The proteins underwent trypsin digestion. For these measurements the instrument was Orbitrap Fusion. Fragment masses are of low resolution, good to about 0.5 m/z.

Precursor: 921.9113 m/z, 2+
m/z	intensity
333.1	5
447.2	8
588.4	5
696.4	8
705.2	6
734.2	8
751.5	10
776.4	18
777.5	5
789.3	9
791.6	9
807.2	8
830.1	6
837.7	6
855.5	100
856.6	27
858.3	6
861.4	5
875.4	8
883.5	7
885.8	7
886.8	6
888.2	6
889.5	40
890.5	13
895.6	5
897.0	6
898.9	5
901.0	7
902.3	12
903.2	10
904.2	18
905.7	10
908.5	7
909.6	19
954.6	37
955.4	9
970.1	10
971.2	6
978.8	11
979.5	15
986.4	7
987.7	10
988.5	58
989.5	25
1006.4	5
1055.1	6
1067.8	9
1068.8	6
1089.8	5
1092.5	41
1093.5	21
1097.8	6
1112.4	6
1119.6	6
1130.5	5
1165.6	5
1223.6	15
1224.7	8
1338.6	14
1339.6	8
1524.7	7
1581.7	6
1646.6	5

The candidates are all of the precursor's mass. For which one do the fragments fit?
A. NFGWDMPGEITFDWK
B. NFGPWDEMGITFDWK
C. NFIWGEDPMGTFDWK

NFGWDMPGEITFDWK (A). Matched fragment ions of the b and y series: 10 for A, 5 for B and 4 for C.

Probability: 0.99
Marked peaks:
333.1,y2
696.4,y5
734.2,b6-NH3
751.5,b6
791.6,y13++
1006.4,a9
1092.5,y9
1093.5,y9 iso1
1119.6,a10
1130.5,b10-NH3
1223.6,y10
1224.7,y10 iso1
1338.6,y11
1339.6,y11 iso1
1524.7,y12
1581.7,y13